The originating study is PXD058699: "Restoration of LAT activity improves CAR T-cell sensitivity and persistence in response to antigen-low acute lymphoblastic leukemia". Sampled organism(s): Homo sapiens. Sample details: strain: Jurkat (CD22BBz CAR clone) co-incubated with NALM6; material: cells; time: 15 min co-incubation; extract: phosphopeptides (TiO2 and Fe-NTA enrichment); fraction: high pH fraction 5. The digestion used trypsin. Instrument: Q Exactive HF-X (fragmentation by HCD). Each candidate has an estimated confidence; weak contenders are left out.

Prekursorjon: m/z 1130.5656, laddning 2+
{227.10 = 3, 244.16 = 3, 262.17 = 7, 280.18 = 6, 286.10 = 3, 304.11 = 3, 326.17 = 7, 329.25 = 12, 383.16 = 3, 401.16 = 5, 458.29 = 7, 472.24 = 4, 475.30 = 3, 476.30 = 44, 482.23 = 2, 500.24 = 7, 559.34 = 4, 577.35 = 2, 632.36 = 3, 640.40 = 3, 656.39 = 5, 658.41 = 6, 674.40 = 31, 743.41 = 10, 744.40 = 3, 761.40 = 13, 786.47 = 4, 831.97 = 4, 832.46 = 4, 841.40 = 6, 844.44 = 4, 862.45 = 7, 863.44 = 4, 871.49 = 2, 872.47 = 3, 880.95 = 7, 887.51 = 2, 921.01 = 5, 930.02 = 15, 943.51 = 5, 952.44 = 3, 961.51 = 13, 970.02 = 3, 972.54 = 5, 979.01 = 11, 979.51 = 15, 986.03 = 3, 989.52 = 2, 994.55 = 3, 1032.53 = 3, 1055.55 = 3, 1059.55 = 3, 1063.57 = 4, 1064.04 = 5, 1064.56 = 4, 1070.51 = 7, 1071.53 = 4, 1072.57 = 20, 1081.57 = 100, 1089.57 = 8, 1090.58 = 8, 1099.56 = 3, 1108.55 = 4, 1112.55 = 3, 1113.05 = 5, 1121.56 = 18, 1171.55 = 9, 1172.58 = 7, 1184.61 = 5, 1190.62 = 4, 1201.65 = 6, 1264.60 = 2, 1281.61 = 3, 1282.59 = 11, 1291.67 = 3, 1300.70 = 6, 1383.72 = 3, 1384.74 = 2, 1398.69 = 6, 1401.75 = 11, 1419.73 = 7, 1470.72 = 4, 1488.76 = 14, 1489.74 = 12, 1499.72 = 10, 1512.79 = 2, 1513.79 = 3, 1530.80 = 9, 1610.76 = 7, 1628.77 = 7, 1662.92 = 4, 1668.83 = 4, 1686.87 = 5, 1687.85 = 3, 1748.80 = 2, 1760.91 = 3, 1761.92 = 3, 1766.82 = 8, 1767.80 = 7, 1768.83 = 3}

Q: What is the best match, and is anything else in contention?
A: SSEPVK(+4)ETVQTTQS(ph)PTPVEK(+4) [confident, 98%]

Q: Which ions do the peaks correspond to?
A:
  280.18 y2+
  476.30 y4+
  577.35 y5+
  674.40 y6+
  841.40 y7+
  1070.51 y9+
  1171.55 y10+
  1398.69 y12+
  1499.72 y13+
  1628.77 y14+
  1760.91 y15+
  880.95 y15++
  979.01 y17++
  304.11 b3+
  401.16 b4+
  500.24 b5+
  632.36 b6+
  761.40 b7+
  862.45 b8+
  961.51 b9+
  1089.57 b10+
  1190.62 b11+
  1291.67 b12+
  1419.73 b13+
  262.17 y2-H2O+
  458.29 y4-H2O+
  559.34 y5-H2O+
  656.39 y6-H2O+
  743.41 y7-H3PO4+
  871.49 y8-H3PO4+
  952.44 y8-NH3+
  972.54 y9-H3PO4+
  1201.65 y11-H3PO4+
  1281.61 y11-H2O+
  1282.59 y11-NH3+
  1300.70 y12-H3PO4+
  1401.75 y13-H3PO4+
  1530.80 y14-H3PO4+
  1610.76 y14-H2O+
  1662.92 y15-H3PO4+
  831.97 y15-H3PO4++
  930.02 y17-H3PO4++
  970.02 y17-H2O++
  994.55 y18-H3PO4++
  286.10 b3-H2O+
  383.16 b4-H2O+
  482.23 b5-H2O+
  844.44 b8-H2O+
  943.51 b9-H2O+
  1488.76 b14-H3PO4+
  1686.87 b16-H3PO4+
  1766.82 b16-H2O+
  1767.80 b16-NH3+
  472.24 a5+
  1081.57 prec-H3PO4++
  1121.56 prec-H2O++
  227.10 internal EP
  326.17 internal EPV
  329.25 internal PVK(+4)
  658.41 internal PVK(+4)ETV
  979.51 y17++ isotope
  1090.58 b10+ isotope
  1761.92 y15+ isotope

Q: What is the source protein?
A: SR-related and CTD-associated factor 8 (SCAF8, Q9UPN6), residues 604 to 623.

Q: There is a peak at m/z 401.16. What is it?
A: The identity of the m/z 401.16 peak is b4+: the first 4 residues (SSEP), charge 1+.

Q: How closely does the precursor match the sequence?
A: The theoretical m/z is 1130.5634, which gives an error of +1.9 ppm.